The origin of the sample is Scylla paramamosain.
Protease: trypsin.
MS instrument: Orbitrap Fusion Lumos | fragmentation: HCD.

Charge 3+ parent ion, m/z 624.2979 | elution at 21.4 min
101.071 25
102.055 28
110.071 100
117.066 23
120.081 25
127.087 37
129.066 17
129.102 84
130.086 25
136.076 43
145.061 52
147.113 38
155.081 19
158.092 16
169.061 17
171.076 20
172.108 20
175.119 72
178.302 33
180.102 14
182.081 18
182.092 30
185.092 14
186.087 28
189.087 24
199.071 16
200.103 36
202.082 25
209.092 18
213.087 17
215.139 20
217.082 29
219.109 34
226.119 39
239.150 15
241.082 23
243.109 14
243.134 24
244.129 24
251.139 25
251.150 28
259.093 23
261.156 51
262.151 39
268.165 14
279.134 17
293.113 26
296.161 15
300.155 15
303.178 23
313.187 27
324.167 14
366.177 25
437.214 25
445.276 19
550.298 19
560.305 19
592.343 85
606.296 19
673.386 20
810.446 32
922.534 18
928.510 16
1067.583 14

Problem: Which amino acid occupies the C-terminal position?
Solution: Lysine, K.

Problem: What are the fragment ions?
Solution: 147.11 y1 +K, 261.16 y2 +N, 445.28 y4 +AI, 560.31 y5 +D, 673.39 y6 +L, 810.45 y7 +H, 1067.58 y10 +ASV, 145.06 b2 +SG, 202.08 b3 +G, 129.10 y1-H2O, 130.09 y1-NH3, 244.13 y2-NH3, 117.07 a2, 243.11 int(GGQ), 300.16 int(LDA), 324.17 int(SVH), 366.18 int(HLD), 437.21 int(HLDA), 101.07 Q immonium, 102.06 E immonium, 110.07 H immonium

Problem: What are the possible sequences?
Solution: SGGQSEEEASVHLDAINK (very high, 99%)

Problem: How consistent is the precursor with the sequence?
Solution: Since the calculated m/z is 624.2974, the error works out to +0.8 ppm.

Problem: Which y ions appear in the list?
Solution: y1, y2, y4, y5, y6, y7 and y10.

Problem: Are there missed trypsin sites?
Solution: It has none.